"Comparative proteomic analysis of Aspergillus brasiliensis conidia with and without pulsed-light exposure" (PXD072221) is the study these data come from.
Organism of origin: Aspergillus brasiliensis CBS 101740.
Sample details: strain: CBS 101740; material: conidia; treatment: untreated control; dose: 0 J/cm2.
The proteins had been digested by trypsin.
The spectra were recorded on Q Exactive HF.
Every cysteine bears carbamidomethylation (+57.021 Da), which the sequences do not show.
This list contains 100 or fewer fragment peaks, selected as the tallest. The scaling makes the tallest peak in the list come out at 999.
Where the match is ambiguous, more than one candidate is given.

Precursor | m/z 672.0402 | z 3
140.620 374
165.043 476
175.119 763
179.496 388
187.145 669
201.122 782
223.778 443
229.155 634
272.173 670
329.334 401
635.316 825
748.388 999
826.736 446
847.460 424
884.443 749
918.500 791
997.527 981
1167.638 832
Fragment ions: a2 (187.15) | y4-NH3++ (201.12) | y6 (635.32) | y7 (748.39) | y8 (847.46) | b8 (884.44) | y9 (918.50) | b9 (997.53) | b11 (1167.64)
Call: LTAERPDTIVAVLCGAVTK (probable, 90%)
Modified residues: only the fixed ones
Formula: C87H152N24O28S
Calculated monoisotopic mass: 2013.0929 Da
Mass error: +2.9 ppm
Source protein: Uncharacterized protein (ASPBRDRAFT_341015, A0A1L9U753)
Residues: 558-576
Precursor neutral mass: 2013.099 Da